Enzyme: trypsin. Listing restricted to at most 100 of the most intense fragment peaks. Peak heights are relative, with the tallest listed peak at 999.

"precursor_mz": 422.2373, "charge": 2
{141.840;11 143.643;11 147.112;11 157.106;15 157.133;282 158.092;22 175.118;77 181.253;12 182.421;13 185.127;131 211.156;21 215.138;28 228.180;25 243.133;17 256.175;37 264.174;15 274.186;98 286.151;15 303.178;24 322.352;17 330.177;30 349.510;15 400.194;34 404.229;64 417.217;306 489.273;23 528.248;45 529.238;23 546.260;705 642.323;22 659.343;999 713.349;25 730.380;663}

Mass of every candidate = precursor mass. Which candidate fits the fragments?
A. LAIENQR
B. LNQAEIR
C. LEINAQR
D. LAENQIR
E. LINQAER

A, that is, LAIENQR.

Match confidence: 99%
Fragment ions:
157.106 → y1-18
157.133 → a2
158.092 → y1-17
175.118 → y1
185.127 → b2
215.138 → internal IE-28
243.133 → internal IE
286.151 → y2-17
303.178 → y2
330.177 → y5^2
400.194 → y3-17
417.217 → y3
528.248 → y4-18
529.238 → y4-17
546.260 → y4
642.323 → y5-17
659.343 → y5
713.349 → y6-17
730.380 → y6